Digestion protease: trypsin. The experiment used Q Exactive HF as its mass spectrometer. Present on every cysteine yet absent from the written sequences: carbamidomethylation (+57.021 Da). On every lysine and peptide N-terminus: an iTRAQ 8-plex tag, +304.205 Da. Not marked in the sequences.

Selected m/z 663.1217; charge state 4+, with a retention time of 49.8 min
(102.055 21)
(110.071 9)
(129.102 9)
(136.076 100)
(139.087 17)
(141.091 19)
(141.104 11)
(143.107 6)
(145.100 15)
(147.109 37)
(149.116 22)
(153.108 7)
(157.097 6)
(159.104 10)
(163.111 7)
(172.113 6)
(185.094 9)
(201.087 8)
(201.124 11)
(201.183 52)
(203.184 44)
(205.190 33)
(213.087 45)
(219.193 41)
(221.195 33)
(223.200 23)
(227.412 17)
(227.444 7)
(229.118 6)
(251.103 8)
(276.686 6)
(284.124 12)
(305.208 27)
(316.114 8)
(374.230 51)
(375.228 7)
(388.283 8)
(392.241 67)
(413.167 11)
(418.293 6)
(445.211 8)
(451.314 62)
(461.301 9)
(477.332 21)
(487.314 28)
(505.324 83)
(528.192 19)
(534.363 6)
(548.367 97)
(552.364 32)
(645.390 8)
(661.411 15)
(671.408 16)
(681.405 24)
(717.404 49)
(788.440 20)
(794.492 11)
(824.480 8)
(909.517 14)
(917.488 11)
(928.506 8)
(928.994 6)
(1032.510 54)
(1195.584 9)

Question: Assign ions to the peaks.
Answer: y1 at 451.314 | y2 at 552.364 | y2(2+) at 276.686 | y3 at 681.405 | y4 at 794.492 | y5 at 909.517 | y6(2+) at 671.408 | b1 at 392.241 | b2 at 505.324 | b4 at 717.404 | b5 at 788.440 | b6 at 917.488 | b7 at 1032.510 | b8 at 1195.584 | b11(2+) at 928.506 | y2-H2O at 534.363 | b2-H2O at 487.314 | a2 at 477.332 | int. AE at 201.087 | int. DL-CO at 201.124 | int. PD at 213.087 | int. DL at 229.118 | int. PDA at 284.124 | int. DAE at 316.114 | int. PDAE at 413.167 | int. PDAED at 528.192 | int. IKD at 661.411 | int. DYIK at 824.480 | imm E at 102.055 | imm Y at 136.076

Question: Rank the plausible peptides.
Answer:
- SLPDAEDYIKDLETK (confidence 99%)

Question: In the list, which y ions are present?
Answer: y1, y2, y3, y4, y5 and y6.

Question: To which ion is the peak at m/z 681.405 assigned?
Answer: Ion: y3. m/z: 681.405. Corresponds to the last 3 residues (ETK), charge 1+.

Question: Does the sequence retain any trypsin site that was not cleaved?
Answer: 1, namely after K10.

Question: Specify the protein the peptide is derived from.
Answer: Cartilage-associated protein (CRTAP, A0A452FE41), residues 190 to 204 (other genes whose proteins hold it: 5).